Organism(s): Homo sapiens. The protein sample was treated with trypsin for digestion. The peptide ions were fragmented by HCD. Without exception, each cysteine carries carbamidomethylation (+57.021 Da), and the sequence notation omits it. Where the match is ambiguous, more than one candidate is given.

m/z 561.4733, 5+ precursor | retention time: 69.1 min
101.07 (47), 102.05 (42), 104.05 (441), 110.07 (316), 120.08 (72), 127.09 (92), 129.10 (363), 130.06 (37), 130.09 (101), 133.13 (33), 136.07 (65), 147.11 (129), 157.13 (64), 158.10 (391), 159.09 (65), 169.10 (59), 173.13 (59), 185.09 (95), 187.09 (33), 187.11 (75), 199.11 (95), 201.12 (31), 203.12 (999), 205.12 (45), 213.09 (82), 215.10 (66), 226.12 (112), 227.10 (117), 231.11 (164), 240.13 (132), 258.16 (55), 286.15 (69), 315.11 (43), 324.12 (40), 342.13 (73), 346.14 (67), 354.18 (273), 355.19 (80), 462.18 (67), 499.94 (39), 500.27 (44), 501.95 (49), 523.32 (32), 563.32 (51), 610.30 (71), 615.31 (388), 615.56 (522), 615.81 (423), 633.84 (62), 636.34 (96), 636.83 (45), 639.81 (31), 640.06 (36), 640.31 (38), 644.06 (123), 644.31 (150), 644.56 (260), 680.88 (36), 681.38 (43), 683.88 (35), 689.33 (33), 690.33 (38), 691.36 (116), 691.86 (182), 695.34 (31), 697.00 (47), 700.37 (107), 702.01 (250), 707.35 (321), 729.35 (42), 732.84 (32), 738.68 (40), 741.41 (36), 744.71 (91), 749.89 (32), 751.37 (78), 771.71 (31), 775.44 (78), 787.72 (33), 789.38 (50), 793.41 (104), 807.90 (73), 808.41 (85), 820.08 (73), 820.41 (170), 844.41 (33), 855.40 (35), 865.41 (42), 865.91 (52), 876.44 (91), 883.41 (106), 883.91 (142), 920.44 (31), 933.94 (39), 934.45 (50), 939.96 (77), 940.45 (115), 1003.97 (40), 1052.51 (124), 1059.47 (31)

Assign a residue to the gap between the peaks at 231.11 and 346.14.
Gap of 115.03 observed, consistent with residue mass 115.03 for aspartate (D).

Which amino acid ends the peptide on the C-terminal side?
It is lysine (K).

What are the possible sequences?
MVDPEKPQLGMIDRWYHPGCFVK (0.99)

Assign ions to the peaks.
a2 at 203.12 | immonium M at 104.05 | y1-H2O at 129.10 | y6 at 707.35 | immonium H at 110.07 | y6(2+) at 354.18 | y17(3+) at 702.01 | y20(3+) iso1 at 820.41 | b2 at 231.11 | y14(2+) iso1 at 883.91 | y1 at 147.11 | y17(2+) at 1052.51 | y14(2+) at 883.41 | y1-NH3 at 130.09 | y18(3+) at 744.71 | internal-PEK at 355.19 | y15(2+) at 939.96 | y20(3+) at 820.08 | internal-DPE at 342.13 | immonium F at 120.08 | y5 at 610.30 | internal-PGCF at 462.18 | b3 at 346.14 | immonium Y at 136.07 | immonium W at 159.09 | y12(2+) at 789.38 | immonium Q at 101.07 | internal-PGC at 315.11 | immonium E at 102.05 | internal-DPE-H2O at 324.12 | y16(2+) at 1003.97 | y6-NH3 at 690.33 | y7 at 844.41 | y19(3+) at 787.72 | y11(2+) at 732.84

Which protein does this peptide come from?
Poly [ADP-ribose] polymerase 1 (PARP1, P09874), residues 143 to 165.

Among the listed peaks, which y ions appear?
y1, y5, y6, y7, y11, y12, y14, y15, y16, y17, y18, y19 and y20.

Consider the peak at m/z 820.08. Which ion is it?
At m/z 820.08: y20(3+), corresponding to the last 20 residues (PEKPQLGMIDRWYHPGCFVK), charge 3+.